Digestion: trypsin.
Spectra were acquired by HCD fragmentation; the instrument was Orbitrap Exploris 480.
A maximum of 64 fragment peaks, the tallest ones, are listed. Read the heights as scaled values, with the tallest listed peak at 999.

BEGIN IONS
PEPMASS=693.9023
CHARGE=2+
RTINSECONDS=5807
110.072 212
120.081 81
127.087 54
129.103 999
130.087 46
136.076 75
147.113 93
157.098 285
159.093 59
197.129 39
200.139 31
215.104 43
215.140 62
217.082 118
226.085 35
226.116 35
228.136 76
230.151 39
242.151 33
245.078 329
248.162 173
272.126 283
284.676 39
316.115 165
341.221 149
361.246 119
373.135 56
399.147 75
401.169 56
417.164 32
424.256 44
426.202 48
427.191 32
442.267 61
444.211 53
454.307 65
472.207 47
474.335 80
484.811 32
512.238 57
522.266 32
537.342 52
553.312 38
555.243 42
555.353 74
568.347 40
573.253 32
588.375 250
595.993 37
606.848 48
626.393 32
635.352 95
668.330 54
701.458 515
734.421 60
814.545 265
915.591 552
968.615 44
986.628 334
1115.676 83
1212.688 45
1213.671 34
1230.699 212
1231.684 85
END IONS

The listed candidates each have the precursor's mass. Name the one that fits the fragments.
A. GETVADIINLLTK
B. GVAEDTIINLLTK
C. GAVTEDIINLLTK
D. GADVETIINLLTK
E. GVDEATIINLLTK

Option E.

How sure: 99%
Peak identities:
- 129.103: a2
- 915.591: y8
- 701.458: y6
- 986.628: y9
- 245.078: int(DE)
- 157.098: b2
- 272.126: b3
- 814.545: y7
- 588.375: y5
- 1230.699: y11
- 248.162: y2
- 316.115: int(DEA)
- 341.221: int(IIN)
- 361.246: y3
- 217.082: int(DE-CO)
- 147.113: y1
- 1115.676: y10
- 474.335: y4
- 228.136: int(IN)
- 454.307: int(IINL)
- 215.140: int(TI)
- 442.267: int(TIIN)
- 401.169: b4
- 668.330: b7-H2O
- 444.211: a5
- 606.848: y11-H2O^2
- 472.207: b5
- 130.087: y1-NH3
- 1212.688: y11-H2O
- 968.615: y9-H2O
- 215.104: int(VD)
- 555.243: b6-H2O
- 230.151: y2-H2O
- 197.129: int(TI-H2O)
- 1213.671: y11-NH3
- 484.811: y9-H2O^2
- 417.164: int(DEAT)
- 573.253: b6
- 200.139: int(IN-CO)